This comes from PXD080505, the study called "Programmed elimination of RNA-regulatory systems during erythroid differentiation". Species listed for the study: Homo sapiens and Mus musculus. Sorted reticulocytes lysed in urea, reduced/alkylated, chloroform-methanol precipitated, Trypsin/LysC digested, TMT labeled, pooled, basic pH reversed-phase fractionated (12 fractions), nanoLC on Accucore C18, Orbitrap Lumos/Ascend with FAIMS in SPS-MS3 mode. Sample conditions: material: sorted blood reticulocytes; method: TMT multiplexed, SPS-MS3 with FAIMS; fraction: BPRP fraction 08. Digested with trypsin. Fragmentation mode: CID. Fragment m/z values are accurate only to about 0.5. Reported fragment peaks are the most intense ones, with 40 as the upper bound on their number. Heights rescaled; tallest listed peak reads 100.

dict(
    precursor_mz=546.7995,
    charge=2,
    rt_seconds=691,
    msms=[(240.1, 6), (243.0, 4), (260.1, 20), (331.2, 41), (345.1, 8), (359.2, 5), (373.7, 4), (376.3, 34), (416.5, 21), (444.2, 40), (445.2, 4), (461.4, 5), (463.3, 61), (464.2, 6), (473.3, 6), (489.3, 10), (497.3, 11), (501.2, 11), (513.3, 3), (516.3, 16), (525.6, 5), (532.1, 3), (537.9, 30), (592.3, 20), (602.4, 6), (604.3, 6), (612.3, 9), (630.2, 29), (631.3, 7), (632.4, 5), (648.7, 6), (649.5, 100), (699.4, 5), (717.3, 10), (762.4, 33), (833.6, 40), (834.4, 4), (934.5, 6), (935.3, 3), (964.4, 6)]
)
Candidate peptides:
1. VC[Carbamidomethyl]ALGESK[TMT6plex] - 99%
Formula: C43[13C]4H82N11[15N]O15S
Precursor mass error: -0.3 ppm
Share of listed intensity explained: 79%
Cleavages seen: 7 of 7
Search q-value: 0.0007
Taxon: Mus musculus
Measured neutral mass: 1091.584 Da
Order not shown by the fragments: none
Peak assignments: 376.3 y1, 463.3 y2, 592.3 y3, 649.5 y4, 762.4 y5, 833.6 y6, 497.3 y7^2+, 260.1 b2, 331.2 b3, 444.2 b4, 501.2 b5, 630.2 b6, 717.3 b7, 359.2 y1-NH3, 243.0 b2-NH3, 612.3 b6-H2O, 699.4 b7-H2O, 473.3 a5, 537.9 precursor-H2O^2+, 464.2 y2 M+1